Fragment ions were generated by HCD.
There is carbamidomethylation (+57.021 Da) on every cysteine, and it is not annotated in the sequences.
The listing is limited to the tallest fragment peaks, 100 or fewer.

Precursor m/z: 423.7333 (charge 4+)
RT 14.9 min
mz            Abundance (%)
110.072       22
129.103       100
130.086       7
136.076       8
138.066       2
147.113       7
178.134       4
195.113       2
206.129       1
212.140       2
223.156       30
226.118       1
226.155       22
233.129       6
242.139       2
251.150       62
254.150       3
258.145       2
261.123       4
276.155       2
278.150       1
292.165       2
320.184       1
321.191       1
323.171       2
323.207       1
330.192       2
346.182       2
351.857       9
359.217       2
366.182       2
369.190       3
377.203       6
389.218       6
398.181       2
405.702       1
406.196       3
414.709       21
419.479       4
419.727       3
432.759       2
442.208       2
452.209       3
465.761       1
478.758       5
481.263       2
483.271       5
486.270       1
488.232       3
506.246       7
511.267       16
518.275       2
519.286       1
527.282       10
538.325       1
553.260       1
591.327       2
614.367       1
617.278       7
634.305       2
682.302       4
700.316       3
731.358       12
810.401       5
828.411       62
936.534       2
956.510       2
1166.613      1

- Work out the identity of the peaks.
  y1 +K = 147.113, y2 +E = 276.155, y3 +T = 377.203, y4 +E = 506.246, y5 +Q = 634.305, y6 +P = 731.358, y6^2+ = 366.182, y7 +P = 828.411, y7^2+ = 414.709, y8 +K = 956.510, y8^2+ = 478.758, y9^2+ +P = 527.282, y9^3+ = 351.857, y10^2+ +K = 591.327, y12^3+ +PY = 481.263, b2 +HL = 251.150, b4 +PY = 511.267, b5^2+ +K = 320.184, b7^2+ +PK = 432.759, b8^3+ +P = 321.191, y1-H2O = 129.103, y1-NH3 = 130.086, y2-H2O = 258.145, y4-H2O = 488.232, y5-NH3 = 617.278, y7-H2O = 810.401, y7-H2O^2+ = 405.702, y7-NH3^2+ = 406.196, y9-H2O^2+ = 518.275, b3-H2O = 330.192, a2 = 223.156, a4 = 483.271, parent-NH3^4+ = 419.479, int PP = 195.113, int PQ = 226.118, int KP = 226.155, int PY-CO = 233.129, int PY = 261.123, int YK = 292.165, int PPQ = 323.171, int PKP = 323.207, int PYK = 389.218, int PYKP = 486.270, int PPQET = 553.260, int PYKPK = 614.367, int PPQETE = 682.302, Imm-H = 110.072, Imm-Y = 136.076, parent-NH3^4+ iso1 = 419.727

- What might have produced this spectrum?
  HLPYKPKPPQETEK (99%)